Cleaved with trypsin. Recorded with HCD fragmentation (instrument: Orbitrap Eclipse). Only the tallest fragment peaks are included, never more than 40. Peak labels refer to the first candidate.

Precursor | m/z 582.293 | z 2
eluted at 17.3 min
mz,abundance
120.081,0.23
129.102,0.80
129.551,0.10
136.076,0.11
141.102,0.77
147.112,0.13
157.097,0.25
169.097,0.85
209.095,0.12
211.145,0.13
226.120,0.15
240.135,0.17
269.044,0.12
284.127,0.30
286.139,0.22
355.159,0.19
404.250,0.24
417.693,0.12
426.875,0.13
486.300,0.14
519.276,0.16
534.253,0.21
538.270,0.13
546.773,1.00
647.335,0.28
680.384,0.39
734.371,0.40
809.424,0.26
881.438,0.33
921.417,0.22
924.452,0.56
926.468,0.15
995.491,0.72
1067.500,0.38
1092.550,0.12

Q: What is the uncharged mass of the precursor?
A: 1162.571 Da; that is (m/z − 1.00728) times 2.

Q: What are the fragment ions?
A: y4 486.30, y6 +GH 680.38, y7 +E 809.42, y8 +D 924.45, y9 +A 995.49, y10 +P 1092.55, y10++ 546.77, b2 +AP 169.10, b3 +A 240.14, b4 +D 355.16, b8++ 417.69, y10-NH3++ 538.27, a2 141.10, int. PL 211.15

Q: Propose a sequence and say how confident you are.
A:
  APADEGHRPLT - 0.99

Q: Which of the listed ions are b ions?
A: b2, b3, b4 and b8.

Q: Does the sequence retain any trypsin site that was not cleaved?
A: Zero missed sites.

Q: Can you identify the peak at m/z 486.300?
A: m/z 486.300 is labelled y4, which refers to the last 4 residues (RPLT), charge 1+.

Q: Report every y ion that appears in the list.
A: y4, y6, y7, y8, y9 and y10.